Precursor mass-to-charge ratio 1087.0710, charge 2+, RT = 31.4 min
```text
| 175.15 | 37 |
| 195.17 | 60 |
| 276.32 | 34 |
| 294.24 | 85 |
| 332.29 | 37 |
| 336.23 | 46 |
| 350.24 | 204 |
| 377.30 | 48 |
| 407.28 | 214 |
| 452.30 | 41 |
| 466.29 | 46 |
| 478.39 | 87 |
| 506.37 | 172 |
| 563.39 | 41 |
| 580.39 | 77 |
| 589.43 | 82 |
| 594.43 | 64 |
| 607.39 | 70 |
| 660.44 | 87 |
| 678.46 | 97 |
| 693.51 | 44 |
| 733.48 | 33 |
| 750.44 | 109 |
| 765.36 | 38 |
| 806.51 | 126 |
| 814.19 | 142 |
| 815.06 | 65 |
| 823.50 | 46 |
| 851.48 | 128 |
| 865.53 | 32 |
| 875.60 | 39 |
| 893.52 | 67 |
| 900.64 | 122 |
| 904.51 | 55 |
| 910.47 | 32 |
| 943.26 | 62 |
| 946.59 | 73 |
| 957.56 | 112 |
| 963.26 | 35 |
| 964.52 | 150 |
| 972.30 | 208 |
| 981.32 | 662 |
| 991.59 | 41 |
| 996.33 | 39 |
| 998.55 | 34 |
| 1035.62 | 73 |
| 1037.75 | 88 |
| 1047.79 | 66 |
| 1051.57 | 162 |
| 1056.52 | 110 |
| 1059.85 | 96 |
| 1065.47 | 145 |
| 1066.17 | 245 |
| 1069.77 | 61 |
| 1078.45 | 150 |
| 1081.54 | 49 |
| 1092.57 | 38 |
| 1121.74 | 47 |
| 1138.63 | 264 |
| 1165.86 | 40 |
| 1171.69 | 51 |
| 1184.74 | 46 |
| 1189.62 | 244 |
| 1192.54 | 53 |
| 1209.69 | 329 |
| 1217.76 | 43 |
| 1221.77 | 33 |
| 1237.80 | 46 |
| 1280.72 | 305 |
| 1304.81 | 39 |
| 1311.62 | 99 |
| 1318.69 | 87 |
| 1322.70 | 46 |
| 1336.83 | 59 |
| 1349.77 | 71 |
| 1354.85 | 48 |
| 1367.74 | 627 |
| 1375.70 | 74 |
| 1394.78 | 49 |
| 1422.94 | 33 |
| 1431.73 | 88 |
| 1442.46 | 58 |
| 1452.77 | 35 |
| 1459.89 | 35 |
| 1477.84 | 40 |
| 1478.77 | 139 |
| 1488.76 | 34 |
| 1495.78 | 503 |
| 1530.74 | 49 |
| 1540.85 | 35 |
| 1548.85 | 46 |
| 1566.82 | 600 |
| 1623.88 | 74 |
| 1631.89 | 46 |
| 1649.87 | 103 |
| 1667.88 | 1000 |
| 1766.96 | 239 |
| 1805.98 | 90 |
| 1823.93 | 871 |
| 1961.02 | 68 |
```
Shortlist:
#1 VIHGVTAQSAASSLTGLQNYR | 99%
Formula: C93H153N29O31
Error: -0.6 ppm
Share of listed intensity explained: 68%
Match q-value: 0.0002
Neutral mass: 2172.127 Da
Peak assignments: 175.15 is y1 | 452.30 is y3 | 580.39 is y4 | 693.51 is y5 | 750.44 is y6 | 851.48 is y7 | 1051.57 is y9 | 1138.63 is y10 | 1209.69 is y11 | 1280.72 is y12 | 1367.74 is y13 | 1495.78 is y14 | 1566.82 is y15 | 1667.88 is y16 | 1766.96 is y17 | 1823.93 is y18 | 1961.02 is y19 | 981.32 is y19++ | 1037.75 is y20++ | 350.24 is b3 | 407.28 is b4 | 506.37 is b5 | 607.39 is b6 | 678.46 is b7 | 806.51 is b8 | 893.52 is b9 | 1035.62 is b11 | 1322.70 is b14 | 563.39 is y4-NH3 | 733.48 is y6-NH3 | 1349.77 is y13-H2O | 1477.84 is y14-H2O | 1478.77 is y14-NH3 | 1548.85 is y15-H2O | 1649.87 is y16-H2O | 1805.98 is y18-H2O | 195.17 is b2-H2O | 332.29 is b3-H2O | 589.43 is b6-H2O | 660.44 is b7-H2O | 875.60 is b9-H2O | 1304.81 is b14-H2O | 478.39 is a5 | 865.53 is a9 | 964.52 is y8 or b10

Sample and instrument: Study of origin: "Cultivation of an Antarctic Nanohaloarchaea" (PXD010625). Experimental condition: run type: fraction series; organism: Candidatus Nanohaloarchaeum antarcticus with Halorubrum lacusprofundi (enrichment co-culture); material: cells (whole cell protein extract); extract: SDS-PAGE gel slice, in-gel trypsin digest; fraction: gel slice below 52 kDa. Proteins were digested with trypsin. Instrument: Orbitrap Fusion Lumos. Fragment m/z values are accurate only to about 0.5.